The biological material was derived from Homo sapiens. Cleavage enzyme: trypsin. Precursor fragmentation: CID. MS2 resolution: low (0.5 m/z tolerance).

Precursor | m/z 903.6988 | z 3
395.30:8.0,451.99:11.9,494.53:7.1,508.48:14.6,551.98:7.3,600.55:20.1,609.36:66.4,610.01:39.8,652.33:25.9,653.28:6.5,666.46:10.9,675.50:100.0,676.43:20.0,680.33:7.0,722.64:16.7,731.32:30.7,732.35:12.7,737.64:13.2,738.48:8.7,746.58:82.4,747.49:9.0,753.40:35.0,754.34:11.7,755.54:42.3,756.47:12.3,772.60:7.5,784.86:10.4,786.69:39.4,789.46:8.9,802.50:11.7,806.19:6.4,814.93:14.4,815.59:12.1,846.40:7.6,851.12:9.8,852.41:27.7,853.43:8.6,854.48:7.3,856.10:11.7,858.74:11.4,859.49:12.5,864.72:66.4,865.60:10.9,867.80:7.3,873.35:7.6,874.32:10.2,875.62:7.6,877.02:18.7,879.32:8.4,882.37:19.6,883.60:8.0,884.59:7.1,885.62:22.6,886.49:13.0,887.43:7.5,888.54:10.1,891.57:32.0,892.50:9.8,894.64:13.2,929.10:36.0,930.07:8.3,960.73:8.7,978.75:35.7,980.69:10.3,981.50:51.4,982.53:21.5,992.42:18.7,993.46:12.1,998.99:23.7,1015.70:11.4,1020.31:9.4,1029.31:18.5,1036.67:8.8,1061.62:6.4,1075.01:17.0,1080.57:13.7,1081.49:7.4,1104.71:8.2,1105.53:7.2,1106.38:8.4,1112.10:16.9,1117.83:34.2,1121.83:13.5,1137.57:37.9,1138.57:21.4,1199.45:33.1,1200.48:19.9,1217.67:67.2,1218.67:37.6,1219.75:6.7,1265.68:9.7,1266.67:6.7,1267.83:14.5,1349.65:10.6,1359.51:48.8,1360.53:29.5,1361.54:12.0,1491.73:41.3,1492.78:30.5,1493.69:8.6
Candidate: no peptide assigned
Observed mass: 2708.075 Da